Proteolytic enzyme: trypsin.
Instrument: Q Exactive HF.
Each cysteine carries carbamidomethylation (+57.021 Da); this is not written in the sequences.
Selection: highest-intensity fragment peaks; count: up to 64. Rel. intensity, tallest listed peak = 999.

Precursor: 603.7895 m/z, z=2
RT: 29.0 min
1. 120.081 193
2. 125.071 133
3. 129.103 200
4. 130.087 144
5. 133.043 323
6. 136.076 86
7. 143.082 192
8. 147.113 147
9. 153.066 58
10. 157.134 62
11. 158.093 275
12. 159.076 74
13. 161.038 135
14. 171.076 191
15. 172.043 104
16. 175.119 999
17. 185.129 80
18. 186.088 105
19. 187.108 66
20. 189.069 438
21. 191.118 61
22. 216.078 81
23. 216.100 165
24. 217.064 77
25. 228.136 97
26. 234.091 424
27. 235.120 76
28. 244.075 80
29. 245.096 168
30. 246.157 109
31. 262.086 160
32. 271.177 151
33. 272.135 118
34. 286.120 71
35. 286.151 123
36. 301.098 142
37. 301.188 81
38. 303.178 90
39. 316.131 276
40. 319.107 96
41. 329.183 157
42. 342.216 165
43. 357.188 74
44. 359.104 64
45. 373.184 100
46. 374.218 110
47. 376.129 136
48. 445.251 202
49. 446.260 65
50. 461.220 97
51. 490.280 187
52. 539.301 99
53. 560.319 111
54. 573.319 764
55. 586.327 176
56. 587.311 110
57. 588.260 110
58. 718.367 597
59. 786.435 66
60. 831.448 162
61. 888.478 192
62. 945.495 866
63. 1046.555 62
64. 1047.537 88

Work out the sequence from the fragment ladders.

The neutral mass calculated from the precursor m/z 603.7895 and charge 2+ is 1205.564 Da.

y series from the C-terminal end, starting value H2O + H+ (19.018):
y1 175.119: +156.101 = R
y2 303.178: +128.059 = Q
y3 374.218: +71.040 = A
y4 445.251: +71.033 = A
y6 718.367: +273.116 = a gap that fits C(+57.02) + L/I, or S + W (order open)
y7 831.448: +113.081 = L/I
y8 888.478: +57.030 = G
y9 945.495: +57.017 = G
What is left from the last y ion to MH+: 261.08 = a gap that fits C(+57.02) + T, or M(+15.99) + N (order open)

Take a proton (1.007) as the start and read the b series from the N-terminus:
b2 262.086: +261.079 = a gap that fits C(+57.02) + T, or M(+15.99) + N (order open)
b3 319.107: +57.021 = G
b4 376.129: +57.022 = G

The steps fix <261.079>GGL<273.116>AAQR, where a mass stands for residues that they leave open. Leu and Ile weigh the same, so both are written L.

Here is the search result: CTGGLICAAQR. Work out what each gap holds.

C(cam)T weighs 261.078, for the gap of 261.079.
IC(cam) weighs 273.115, for the gap of 273.116.
The peptide's calculated mass is 1205.565 Da.

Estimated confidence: 99%
What each peak is: 175.12 is y1, 303.18 is y2, 374.22 is y3, 445.25 is y4, 718.37 is y6, 831.45 is y7, 888.48 is y8, 945.50 is y9, 262.09 is b2, 319.11 is b3, 376.13 is b4, 158.09 is y1-NH3, 286.15 is y2-NH3, 357.19 is y3-NH3, 588.26 is y5-NH3, 244.08 is b2-H2O, 301.10 is b3-H2O, 133.04 is a1, 234.09 is a2, 143.08 is int. AA, 159.08 is int. TG, 216.10 is int. TGG, 228.14 is int. GGL, 329.18 is int. TGGL